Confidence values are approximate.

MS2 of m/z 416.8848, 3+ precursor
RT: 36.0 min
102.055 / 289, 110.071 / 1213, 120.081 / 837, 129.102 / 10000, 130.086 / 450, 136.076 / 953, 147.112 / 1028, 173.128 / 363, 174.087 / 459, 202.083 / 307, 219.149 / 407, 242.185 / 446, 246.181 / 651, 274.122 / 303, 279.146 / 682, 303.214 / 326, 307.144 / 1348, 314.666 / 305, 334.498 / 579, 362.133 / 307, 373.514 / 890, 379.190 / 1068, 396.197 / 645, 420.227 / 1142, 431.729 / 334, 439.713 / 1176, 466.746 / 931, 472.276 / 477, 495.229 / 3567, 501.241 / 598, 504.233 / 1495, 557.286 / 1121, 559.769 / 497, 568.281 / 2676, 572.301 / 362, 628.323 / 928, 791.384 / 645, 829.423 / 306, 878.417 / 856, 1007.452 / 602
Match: LKESYAHLC(cam)K (0.99)
Modified residues: carbamidomethylation on C9
Precursor error: -0.5 ppm
Intensity explained: 81%
Bond coverage: 9 of 9
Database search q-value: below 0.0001
Identified fragments:
imm. E	102.055
imm. H	110.071
y1-H2O	129.102
y1-NH3	130.086
imm. Y	136.076
y1	147.112
b2	242.185
int LC(cam)	274.122
y4++	279.146
y2	307.144
y5++	314.666
y9+++	379.190
y6++	396.197
y3	420.227
y7++	439.713
y8-H2O++	495.229
y8++	504.233
y4	557.286
y9-NH3++	559.769
y9++	568.281
y5	628.323
y6	791.384
b7	829.423
y7	878.417
y8	1007.452

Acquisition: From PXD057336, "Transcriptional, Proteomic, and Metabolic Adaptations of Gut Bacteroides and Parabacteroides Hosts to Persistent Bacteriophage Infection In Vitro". The digesting enzyme was trypsin. Acquisition details: instrument Orbitrap Exploris 480, fragmentation HCD.